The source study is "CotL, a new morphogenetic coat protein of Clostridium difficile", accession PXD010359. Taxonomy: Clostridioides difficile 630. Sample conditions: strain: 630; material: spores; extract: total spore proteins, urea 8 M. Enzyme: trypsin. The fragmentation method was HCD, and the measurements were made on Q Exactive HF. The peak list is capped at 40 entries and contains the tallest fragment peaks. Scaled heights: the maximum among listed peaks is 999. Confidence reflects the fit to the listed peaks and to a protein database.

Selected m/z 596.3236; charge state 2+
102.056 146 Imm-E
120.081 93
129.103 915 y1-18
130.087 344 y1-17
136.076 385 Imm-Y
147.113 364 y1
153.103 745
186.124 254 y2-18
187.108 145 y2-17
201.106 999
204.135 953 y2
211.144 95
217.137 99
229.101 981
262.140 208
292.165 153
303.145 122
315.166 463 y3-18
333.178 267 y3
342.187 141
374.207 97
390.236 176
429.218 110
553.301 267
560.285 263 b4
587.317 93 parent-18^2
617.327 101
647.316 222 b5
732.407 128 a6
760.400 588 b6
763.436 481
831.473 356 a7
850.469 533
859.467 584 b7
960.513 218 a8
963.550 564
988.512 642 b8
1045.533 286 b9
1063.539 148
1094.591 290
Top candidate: [+26.0157]-YRVDSLVEGK
How sure: 45%
Alternatives: other (confidence 55%)
Precursor neutral mass: 1190.633 Da